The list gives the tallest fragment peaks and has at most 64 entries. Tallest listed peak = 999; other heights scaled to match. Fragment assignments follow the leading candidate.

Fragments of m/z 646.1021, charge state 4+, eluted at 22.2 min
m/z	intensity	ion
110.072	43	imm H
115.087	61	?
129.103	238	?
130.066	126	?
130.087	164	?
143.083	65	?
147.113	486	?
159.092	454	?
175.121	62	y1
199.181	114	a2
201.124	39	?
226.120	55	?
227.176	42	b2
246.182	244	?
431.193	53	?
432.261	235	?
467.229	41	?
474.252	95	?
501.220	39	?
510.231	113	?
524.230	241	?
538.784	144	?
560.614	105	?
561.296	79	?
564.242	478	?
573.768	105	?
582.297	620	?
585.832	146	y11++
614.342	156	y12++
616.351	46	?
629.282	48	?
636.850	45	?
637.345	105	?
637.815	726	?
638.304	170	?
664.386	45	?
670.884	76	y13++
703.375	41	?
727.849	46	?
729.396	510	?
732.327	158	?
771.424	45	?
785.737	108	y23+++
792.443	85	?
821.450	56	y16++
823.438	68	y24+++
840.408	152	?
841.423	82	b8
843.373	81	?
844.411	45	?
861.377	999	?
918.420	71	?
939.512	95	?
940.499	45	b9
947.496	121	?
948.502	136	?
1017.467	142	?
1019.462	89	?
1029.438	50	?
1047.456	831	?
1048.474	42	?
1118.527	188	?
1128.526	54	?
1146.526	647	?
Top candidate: LLDSGHFAVTAEIGPPKHASAHGIR
How sure: 0.90
Modifications: none
Elemental formula: C115H181N35O33
Error: +9.0 ppm
Intensity explained: 9%
Bonds covered: 8 of 24
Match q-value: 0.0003
Source protein: Methylenetetrahydrofolate reductase (SAMN02745219_00964, A0A1M6DLP4)
Position in protein: 10-34
Probable second peptide in the scan: TDHFQLVYNR [z=2] - 664.386: y5, 792.443: y6, 939.512: y7, 1118.527: b9

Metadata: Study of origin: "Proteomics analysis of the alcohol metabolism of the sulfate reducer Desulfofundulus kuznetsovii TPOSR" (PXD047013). Sample: Desulfofundulus sp. TPOSR. Experimental condition: strain: TPOSR (DSM 110707); genome: GCF_011393055.1; material: cells; treatment: lactate (20 mM) as electron donor; time: mid-exponential phase. Peptides were produced with trypsin as the protease. The instrument was Orbitrap Exploris 480, and the fragmentation method was HCD.